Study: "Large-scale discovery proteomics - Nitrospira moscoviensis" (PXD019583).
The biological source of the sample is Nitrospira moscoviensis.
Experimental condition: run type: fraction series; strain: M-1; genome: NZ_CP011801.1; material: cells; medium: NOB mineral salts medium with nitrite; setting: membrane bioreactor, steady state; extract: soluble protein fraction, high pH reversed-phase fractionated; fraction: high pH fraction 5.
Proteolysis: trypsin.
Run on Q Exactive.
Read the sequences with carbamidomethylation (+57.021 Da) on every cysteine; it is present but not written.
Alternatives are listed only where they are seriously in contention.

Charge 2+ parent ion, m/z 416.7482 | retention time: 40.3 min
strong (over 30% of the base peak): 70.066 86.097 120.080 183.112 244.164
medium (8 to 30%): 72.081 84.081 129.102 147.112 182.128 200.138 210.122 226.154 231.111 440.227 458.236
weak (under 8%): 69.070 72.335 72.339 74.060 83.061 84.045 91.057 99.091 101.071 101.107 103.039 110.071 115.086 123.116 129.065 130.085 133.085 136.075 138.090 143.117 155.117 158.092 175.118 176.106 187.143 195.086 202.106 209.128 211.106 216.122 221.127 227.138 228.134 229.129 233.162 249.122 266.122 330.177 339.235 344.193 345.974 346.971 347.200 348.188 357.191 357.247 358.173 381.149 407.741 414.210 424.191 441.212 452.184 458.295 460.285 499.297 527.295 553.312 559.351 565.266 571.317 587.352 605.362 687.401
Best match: QVFTIPK 0.99
Precursor mass error: -4.3 ppm; Matched intensity: 73%; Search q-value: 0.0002; Protein match: Translation initiation factor IF-2 (infB, A0A0K2GJQ7); Position in protein: 750-756; Organism: Nitrospira moscoviensis; Measured neutral mass: 831.482 Da
Matched peaks: 70.066: immonium P, 72.081: immonium V, 74.060: immonium T, 84.045: immonium Q-NH3, 84.081: immonium K-NH3, 86.097: immonium L/I, 101.071: a1+, 101.107: immonium K, 120.080: immonium F, 129.102: y1-H2O+, 130.085: y1-NH3+, 147.112: y1+, 200.138: a2+, 210.122: b2-H2O+, 211.106: b2-NH3+, 221.127: internal FT-CO, 226.154: y2-H2O+, 227.138: y2-NH3+, 228.134: b2+, 231.111: internal FT-H2O, 244.164: y2+, 249.122: internal FT, 330.177: internal VFT-H2O, 339.235: y3-H2O+, 348.188: internal VFT, 357.191: b3-H2O+, 357.247: y3+, 358.173: b3-NH3+, 407.741: prec-H2O++, 458.236: b4-H2O+, 458.295: y4+, 571.317: b5-H2O+, 587.352: y5-H2O+, 605.362: y5+, 687.401: y6-NH3+